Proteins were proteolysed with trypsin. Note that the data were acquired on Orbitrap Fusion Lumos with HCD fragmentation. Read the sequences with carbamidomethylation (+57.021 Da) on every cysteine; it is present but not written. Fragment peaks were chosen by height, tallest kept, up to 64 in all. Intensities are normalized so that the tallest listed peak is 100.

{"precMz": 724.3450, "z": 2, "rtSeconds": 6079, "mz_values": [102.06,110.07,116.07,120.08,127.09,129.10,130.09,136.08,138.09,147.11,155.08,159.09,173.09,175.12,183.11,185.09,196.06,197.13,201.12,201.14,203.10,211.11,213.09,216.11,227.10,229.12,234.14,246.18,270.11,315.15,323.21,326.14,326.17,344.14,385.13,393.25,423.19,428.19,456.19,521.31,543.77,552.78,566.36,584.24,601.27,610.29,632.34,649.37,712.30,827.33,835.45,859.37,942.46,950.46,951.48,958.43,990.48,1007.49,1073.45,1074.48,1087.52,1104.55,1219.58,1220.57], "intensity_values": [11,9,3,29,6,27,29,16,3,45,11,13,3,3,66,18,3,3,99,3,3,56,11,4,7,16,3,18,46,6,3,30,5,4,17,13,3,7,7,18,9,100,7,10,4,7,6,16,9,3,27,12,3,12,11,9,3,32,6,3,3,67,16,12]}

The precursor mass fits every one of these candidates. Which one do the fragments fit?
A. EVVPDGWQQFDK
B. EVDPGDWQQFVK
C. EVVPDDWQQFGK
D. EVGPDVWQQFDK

Option B: EVDPGDWQQFVK. Matched b and y fragment ions: 4 for A, 14 for B, 4 for C and 5 for D.

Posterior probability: 0.99
Ion assignments:
552.78,y9 2+
201.12,a2
1104.55,y9
211.11,b2-H2O
270.11,int(DPG)
147.11,y1
1007.49,y8
326.14,b3-H2O
130.09,y1-NH3
120.08,immonium F
835.45,y6
129.10,y1-H2O
246.18,y2
521.31,y4
185.09,int(DP-CO)
385.13,int(DPGD)
229.12,b2
1219.58,y10
649.37,y5
393.25,y3
159.09,immonium W
950.46,y7
102.06,a1
155.08,int(PG)
213.09,int(DP)
584.24,int(PGDWQ)
712.30,int(PGDWQQ)
543.77,y9-H2O 2+
456.19,int(PGDW)
610.29,y10 2+
632.34,y5-NH3
315.15,int(WQ)
127.09,int(PG-CO)
344.14,b3
1087.52,y9-NH3
423.19,b4-H2O
990.48,y8-NH3